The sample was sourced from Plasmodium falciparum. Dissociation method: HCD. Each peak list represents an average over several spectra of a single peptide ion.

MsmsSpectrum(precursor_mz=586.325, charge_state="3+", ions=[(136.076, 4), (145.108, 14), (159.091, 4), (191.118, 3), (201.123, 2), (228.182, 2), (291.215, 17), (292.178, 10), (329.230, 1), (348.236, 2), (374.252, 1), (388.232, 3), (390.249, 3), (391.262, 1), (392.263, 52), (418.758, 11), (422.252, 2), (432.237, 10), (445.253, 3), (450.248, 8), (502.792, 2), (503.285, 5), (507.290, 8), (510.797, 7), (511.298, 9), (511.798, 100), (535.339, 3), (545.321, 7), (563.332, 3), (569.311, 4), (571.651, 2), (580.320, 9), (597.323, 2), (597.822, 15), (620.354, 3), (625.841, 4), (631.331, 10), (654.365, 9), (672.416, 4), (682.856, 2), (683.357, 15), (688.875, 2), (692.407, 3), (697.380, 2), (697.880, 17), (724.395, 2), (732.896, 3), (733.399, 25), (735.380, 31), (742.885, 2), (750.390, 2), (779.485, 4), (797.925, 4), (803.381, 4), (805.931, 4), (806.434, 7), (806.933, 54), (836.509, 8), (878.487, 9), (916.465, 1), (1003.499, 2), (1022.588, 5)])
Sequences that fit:
1. (+144.10)-FASLGDWGK(+144.10)DTK(+144.10) [0.99]
Matched intensity: 76%
From protein: Glideosome-associated protein 50 (GAP50, Q8I2X3)
Species: Plasmodium falciparum
Order not fixed by the main ion series: none
Peak identities:
145.108 intact tag
159.091 immonium W
201.123 int(SL)
291.215 y1+
292.178 b1+
374.252 y2-H2O+
388.232 int(K(+144.10)D)
390.249 y4++
392.263 y2+
418.758 y5++
422.252 a3+
432.237 b3-H2O+
445.253 int(GK(+144.10)D)
450.248 b3+
502.792 y6-H2O++
503.285 y6-NH3++
507.290 y3+
511.798 y6++
535.339 a4+
545.321 b4-H2O+
563.332 b4+
569.311 y7++
580.320 parent-H2O+++
597.822 y8++
620.354 b5+
625.841 b9++
631.331 int(DWGK(+144.10))
654.365 y9++
683.357 b10++
688.875 y10-H2O++
697.880 y10++
724.395 y11-H2O++
733.399 y11++
735.380 b6+
779.485 y4+
836.509 y5+
1022.588 y6+